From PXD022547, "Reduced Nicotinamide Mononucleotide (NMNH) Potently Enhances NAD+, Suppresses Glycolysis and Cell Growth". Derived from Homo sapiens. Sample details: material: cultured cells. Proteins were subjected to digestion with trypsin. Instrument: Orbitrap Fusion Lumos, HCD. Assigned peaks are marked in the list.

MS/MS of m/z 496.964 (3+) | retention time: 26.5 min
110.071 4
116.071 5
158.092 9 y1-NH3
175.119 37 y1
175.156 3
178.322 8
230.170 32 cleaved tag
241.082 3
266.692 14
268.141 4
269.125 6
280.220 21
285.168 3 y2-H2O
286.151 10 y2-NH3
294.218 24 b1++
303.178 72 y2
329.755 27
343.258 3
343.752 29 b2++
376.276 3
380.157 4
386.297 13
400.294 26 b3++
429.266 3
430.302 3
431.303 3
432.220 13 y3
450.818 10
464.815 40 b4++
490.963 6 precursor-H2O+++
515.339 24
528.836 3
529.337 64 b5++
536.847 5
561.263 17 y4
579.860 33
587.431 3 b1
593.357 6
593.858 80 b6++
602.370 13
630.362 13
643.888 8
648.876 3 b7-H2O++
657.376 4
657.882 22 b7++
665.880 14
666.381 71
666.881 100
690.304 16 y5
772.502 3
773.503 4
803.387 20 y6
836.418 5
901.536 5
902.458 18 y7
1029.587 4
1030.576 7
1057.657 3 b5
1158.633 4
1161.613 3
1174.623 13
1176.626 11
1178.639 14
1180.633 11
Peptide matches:
1. [+229.1629]-K[+229.1629]VIEEEQR (confident, 99%)
PTMs: a TMT 6/10/11-plex tag on the N-terminus and a TMT 6/10/11-plex tag on K1 | Chemical formula: C59[13C]8H115N15[15N]2O20 | Calculated mass: 1487.8713 Da | Matched intensity: 51% | Cleavages seen: 7 of 7 | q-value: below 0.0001 | Species: Homo sapiens | Measured neutral mass: 1487.870 Da